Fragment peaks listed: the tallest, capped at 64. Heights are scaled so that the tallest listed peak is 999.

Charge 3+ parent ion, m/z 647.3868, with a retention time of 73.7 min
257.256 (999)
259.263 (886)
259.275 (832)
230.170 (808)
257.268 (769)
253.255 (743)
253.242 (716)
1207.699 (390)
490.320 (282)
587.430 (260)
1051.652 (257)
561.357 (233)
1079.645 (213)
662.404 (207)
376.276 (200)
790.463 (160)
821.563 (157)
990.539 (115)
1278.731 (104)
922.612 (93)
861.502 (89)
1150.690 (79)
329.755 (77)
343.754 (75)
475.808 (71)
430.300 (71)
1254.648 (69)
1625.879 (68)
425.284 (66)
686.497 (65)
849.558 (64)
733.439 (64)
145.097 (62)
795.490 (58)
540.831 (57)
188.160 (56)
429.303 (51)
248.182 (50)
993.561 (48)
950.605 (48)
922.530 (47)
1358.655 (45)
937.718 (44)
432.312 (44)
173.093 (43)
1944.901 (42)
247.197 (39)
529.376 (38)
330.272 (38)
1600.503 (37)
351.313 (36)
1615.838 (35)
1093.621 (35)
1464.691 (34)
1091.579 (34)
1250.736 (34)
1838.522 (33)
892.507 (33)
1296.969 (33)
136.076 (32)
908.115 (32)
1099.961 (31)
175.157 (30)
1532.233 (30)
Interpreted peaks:
y1 +K[TMT6plex] 376.28
y2 +N 490.32
y3 +A 561.36
y4 +T 662.40
y5 +A 733.44
y6 +G 790.46
y7 +A 861.50
y8 +E 990.54
y9 +T 1091.58
y10 +Y 1254.65
b1 +[TMT6plex]-K[TMT6plex] 587.43
b2 +V 686.50
b2(2+) 343.75
b3 +Y 849.56
b3(2+) 425.28
b4 +T 950.61
b4(2+) 475.81
b5 +E 1079.65
b6 +A 1150.69
b7 +G 1207.70
b8 +A 1278.73
a3 821.56
a4 922.61
a5 1051.65
immonium Y 136.08
tag ion 230.17
Peptide candidates:
#1 [TMT6plex]-K[TMT6plex]VYTEAGATANK[TMT6plex] 0.99
Modified residues: a TMT 6/10/11-plex tag on the N-terminus, a TMT 6/10/11-plex tag on K1 and a TMT 6/10/11-plex tag on K12
Molecular formula: C78[13C]12H149N18[15N]3O25
Precursor error: +2.0 ppm
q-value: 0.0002
Source protein: TPM domain-containing protein (MGAL_10B028418, A0A8B6CFS5)
Position in protein: 165-176
Organism: Mytilus galloprovincialis
Order not fixed by the main ion series: none

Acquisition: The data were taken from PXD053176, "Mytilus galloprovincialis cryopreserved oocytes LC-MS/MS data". The analysed material came from Mytilus galloprovincialis. Cleaved with trypsin. Instrument for these spectra: LTQ Orbitrap Elite.